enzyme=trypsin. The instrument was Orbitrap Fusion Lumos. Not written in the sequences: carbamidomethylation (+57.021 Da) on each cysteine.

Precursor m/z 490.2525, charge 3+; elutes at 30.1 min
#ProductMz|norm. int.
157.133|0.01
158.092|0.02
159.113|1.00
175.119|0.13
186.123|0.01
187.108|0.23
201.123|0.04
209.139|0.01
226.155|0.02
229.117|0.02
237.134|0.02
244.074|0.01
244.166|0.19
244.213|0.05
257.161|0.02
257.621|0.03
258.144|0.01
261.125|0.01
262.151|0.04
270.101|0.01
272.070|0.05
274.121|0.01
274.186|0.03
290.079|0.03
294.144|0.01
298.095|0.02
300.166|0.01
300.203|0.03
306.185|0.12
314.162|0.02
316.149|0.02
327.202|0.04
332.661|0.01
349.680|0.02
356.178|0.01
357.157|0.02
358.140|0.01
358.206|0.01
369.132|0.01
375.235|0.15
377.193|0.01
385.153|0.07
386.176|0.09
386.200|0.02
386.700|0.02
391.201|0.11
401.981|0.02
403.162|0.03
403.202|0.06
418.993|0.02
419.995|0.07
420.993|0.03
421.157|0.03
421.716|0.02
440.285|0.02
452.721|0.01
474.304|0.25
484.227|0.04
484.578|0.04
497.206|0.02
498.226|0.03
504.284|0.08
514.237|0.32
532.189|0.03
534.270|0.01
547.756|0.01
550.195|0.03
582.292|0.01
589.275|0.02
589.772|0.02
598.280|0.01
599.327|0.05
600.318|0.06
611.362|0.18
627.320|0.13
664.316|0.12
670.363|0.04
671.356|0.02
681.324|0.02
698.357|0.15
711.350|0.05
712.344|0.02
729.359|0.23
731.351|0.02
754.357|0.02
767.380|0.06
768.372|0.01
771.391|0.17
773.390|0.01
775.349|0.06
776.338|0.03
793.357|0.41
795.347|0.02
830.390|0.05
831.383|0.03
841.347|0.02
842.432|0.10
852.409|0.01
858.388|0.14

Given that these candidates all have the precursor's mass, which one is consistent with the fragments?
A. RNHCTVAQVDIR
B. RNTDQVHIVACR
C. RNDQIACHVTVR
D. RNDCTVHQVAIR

(C)
Totals of matched b and y ions: 3 for A, 1 for B, 21 for C and 2 for D.

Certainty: 0.99
Peak identities: [(175.119, "y(1)"), (274.186, "y(2)"), (375.235, "y(3)"), (474.304, "y(4)"), (611.362, "y(5)"), (306.185, "y(5) 2+"), (771.391, "y(6)"), (386.200, "y(6) 2+"), (842.432, "y(7)"), (421.716, "y(7) 2+"), (386.176, "b(3)"), (514.237, "b(4)"), (257.621, "b(4) 2+"), (627.320, "b(5)"), (314.162, "b(5) 2+"), (698.357, "b(6)"), (349.680, "b(6) 2+"), (858.388, "b(7)"), (498.226, "b(8) 2+"), (547.756, "b(9) 2+"), (598.280, "b(10) 2+"), (158.092, "y(1)-NH3"), (257.161, "y(2)-NH3"), (358.206, "y(3)-NH3"), (754.357, "y(6)-NH3"), (377.193, "y(6)-H2O 2+"), (497.206, "b(4)-NH3"), (681.324, "b(6)-NH3"), (589.275, "b(10)-H2O 2+"), (589.772, "b(10)-NH3 2+"), (599.327, "a(5)"), (670.363, "a(6)"), (830.390, "a(7)"), (484.578, "parent-NH3 3+"), (369.132, "int. ACH")]
Likely co-fragmented peptide: SVECIM(ox)PK (2+, m/z 490.23): b(2) 187.108, y(2) 244.166, b(3) 316.149, y(3) 391.201, y(4) 504.284, y(5) 664.316, y(6) 793.357